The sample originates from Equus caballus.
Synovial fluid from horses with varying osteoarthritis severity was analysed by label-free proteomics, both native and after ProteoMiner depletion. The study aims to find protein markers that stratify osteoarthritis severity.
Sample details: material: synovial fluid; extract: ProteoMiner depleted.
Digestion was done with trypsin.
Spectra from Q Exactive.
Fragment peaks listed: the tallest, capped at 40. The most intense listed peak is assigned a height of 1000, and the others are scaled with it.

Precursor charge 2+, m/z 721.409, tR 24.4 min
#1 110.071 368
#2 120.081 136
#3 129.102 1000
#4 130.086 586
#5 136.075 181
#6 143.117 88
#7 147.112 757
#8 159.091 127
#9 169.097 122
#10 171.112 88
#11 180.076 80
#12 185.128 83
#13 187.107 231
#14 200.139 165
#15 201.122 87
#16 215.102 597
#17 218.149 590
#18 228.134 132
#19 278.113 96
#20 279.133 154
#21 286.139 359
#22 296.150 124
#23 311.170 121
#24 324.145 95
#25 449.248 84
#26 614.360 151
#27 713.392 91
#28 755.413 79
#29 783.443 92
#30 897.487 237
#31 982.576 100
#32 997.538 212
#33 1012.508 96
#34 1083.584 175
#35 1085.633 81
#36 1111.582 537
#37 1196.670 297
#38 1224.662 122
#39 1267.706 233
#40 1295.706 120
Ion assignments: 147.112 y1; 218.149 y2; 1085.633 y10; 614.360 y12^2+; 215.102 b2; 286.139 b3; 713.392 b7; 997.538 b10; 1111.582 b11; 1224.662 b12; 1295.706 b13; 129.102 y1-H2O; 130.086 y1-NH3; 200.139 y2-H2O; 201.122 y2-NH3; 187.107 a2; 1083.584 a11; 1196.670 a12; 1267.706 a13; 143.117 GL-CO internal; 171.112 GL internal; 185.128 LA internal; 228.134 LN internal
Suggested sequence: VDAASLRGLNNLAK (0.99)
Molecular formula: C61H108N20O20
Calculated mass: 1440.8049 Da
Share of listed intensity explained: 75%
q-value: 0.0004
Protein match: Decorin (DCN, O46542)
Residues: 237-250
Protein's organism: Equus caballus